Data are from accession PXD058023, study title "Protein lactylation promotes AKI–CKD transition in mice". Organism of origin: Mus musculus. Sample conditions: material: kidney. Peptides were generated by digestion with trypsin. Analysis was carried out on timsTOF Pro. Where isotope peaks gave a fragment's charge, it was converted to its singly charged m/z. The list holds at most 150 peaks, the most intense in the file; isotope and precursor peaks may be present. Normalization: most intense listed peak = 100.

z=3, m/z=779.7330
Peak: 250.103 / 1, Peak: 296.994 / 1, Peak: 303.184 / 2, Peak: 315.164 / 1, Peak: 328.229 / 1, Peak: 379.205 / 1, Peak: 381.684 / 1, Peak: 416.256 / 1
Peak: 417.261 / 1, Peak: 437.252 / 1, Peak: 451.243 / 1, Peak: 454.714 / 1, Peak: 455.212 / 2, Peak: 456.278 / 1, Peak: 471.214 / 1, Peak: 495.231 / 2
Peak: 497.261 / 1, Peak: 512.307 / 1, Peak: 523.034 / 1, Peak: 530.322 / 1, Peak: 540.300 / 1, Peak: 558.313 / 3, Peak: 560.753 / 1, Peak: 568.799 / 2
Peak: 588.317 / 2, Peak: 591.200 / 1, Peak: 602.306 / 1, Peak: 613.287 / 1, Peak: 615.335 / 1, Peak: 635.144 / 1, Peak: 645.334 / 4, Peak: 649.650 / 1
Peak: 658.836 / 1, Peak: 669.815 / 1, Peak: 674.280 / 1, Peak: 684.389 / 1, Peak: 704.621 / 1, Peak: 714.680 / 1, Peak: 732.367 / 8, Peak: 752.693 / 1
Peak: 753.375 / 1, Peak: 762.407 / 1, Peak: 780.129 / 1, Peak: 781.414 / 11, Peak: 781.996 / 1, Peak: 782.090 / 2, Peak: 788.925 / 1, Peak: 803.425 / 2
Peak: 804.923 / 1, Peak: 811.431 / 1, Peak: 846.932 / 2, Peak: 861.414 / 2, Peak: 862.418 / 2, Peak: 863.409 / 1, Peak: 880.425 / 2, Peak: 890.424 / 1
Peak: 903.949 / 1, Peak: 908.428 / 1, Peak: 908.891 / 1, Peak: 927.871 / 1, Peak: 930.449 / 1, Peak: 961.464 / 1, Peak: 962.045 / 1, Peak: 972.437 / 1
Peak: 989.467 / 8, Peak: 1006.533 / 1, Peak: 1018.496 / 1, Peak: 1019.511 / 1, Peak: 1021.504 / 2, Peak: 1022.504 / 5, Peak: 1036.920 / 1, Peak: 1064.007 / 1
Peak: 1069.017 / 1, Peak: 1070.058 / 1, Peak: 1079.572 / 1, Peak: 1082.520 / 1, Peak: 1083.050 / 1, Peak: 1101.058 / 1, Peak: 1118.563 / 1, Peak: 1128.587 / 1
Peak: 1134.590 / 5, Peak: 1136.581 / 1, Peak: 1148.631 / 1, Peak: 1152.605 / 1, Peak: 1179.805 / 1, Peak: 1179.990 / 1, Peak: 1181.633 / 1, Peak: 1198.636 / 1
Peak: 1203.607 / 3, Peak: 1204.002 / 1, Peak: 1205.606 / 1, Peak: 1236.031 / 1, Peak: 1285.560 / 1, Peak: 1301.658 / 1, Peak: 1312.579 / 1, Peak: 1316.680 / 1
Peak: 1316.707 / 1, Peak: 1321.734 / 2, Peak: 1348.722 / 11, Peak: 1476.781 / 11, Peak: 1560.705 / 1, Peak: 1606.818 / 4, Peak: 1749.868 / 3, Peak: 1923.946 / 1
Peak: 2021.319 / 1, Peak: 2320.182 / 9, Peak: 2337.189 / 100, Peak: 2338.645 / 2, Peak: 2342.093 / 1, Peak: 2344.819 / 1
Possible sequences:
  HQHMGAVFLLK(hib)QESGGDLQR [about even, 40%]
  something unlisted [about even, 60%]
Fragment assignments: 303.18 is y2 | 416.26 is y3 | 454.71 is b8++ | 495.23 is y9++ | 588.32 is y5 | 602.31 is y10++ | 645.33 is y6 | 658.84 is y11++ | 732.37 is y7 | 788.93 is y13++ | 803.43 is b13++ | 846.93 is b14++ | 861.41 is y8 | 880.43 is a8 | 890.42 is b8-H2O | 903.95 is b16++ | 908.43 is b8 | 961.46 is b17++ | 972.44 is y9-NH3 | 989.47 is y9 | 1021.50 is b9 | 1134.59 is b10 | 1203.61 is y10 | 1316.71 is y11 | 1348.72 is b11 | 1476.78 is b12 | 1749.87 is b15 | 2337.19 is precursor